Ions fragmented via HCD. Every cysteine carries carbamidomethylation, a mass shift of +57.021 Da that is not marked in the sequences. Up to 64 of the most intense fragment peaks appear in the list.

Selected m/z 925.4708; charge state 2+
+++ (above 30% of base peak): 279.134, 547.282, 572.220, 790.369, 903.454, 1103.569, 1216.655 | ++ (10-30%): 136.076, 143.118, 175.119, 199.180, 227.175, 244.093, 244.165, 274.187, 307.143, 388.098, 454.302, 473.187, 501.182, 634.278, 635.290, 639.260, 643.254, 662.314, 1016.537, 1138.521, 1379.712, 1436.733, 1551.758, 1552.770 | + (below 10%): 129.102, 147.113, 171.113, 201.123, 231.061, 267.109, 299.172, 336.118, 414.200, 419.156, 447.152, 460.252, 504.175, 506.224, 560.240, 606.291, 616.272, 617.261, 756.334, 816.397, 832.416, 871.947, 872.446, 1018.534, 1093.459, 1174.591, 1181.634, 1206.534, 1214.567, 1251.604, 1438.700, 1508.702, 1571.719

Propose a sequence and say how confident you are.
* GIQDGYLSLLQDSGEVR, 0.99

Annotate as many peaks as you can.
immonium Y: 136.076
a2: 143.118
b2: 171.113
y1: 175.119
int LL-CO: 199.180
int LS: 201.123
int LL: 227.175
int QD: 244.093
y2: 274.187
b3: 299.172
int DGY: 336.118
b4: 414.200
y4: 460.252
y5: 547.282
a6: 606.291
b6-H2O: 616.272
b6-NH3: 617.261
b6: 634.278
y6: 662.314
y7: 790.369
b8-H2O: 816.397
y8: 903.454
y9: 1016.537
y10: 1103.569
y11: 1216.655
y12: 1379.712
y13: 1436.733
y14: 1551.758
y14 M+1: 1552.770

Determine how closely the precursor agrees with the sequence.
m/z calculated: 925.4682. Resulting error: +2.9 ppm.

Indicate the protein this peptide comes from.
Eukaryotic translation initiation factor 5A-1 (EIF5A, P63241), residues 93 to 109.

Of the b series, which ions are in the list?
b2, b3, b4 and b6.